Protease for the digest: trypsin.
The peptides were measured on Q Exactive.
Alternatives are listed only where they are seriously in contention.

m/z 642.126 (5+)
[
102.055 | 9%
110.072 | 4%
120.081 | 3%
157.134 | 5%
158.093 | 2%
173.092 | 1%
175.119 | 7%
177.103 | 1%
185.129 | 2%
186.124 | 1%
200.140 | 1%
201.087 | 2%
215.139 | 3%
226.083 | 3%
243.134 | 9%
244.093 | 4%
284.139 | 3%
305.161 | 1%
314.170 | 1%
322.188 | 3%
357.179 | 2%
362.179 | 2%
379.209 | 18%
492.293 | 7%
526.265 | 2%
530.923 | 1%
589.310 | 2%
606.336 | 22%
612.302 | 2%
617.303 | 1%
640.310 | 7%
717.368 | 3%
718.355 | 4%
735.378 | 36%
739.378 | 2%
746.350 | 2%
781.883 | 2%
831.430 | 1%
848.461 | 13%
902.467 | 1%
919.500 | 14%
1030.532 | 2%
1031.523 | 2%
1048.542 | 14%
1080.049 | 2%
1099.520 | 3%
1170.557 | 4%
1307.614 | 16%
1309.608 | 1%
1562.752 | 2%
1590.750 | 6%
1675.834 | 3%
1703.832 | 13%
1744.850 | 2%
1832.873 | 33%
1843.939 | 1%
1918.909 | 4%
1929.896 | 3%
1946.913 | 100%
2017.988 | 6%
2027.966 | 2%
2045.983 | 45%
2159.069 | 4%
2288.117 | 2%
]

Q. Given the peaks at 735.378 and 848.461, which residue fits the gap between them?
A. The residue mass of leucine or isoleucine (L/I) is 113.084, which matches the gap of 113.083.

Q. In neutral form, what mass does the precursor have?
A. (m/z − 1.00728) × 5 = 3205.594 Da.

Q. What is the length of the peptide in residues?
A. The peptide is 27 residues long.

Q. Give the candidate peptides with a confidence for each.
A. SDHDRIFVEAHPWIENVLEAIENLGFR
Estimated confidence: confident
Competing matches: none

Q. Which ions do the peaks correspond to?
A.
102.055: E immonium
110.072: H immonium
120.081: F immonium
157.134: int. AI-CO
158.093: y1-NH3
173.092: int. EA-CO
175.119: y1
185.129: int. AI
201.087: int. EA
215.139: int. IE-CO
226.083: int. EN-H2O
243.134: int. IE
244.093: int. EN
284.139: int. PW
305.161: y2-NH3
314.170: int. LEA
322.188: y2
357.179: int. IEN
362.179: y3-NH3
379.209: y3
492.293: y4
526.265: int. PWIE
530.923: b13³⁺
589.310: y5-NH3
606.336: y5
640.310: int. PWIEN
717.368: y6-H2O
718.355: y6-NH3
735.378: y6
739.378: int. PWIENV
831.430: y7-NH3
848.461: y7
902.467: y8-NH3
919.500: y8
1030.532: y9-H2O
1031.523: y9-NH3
1048.542: y9
1099.520: b9
1170.557: b10
1307.614: b11
1562.752: a13
1590.750: b13
1675.834: a14
1703.832: b14
1832.873: b15
1918.909: a16
1929.896: b16-NH3
1946.913: b16
2017.988: a17
2027.966: b17-H2O
2045.983: b17
2159.069: b18
2288.117: b19

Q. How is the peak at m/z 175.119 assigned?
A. At m/z 175.119 the ion is y1, which denotes the last residue (R), charge 1+.

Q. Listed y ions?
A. y1, y2, y3, y4, y5, y6, y7, y8 and y9.

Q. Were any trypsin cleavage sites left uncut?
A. Yes: after R5 (1 in all).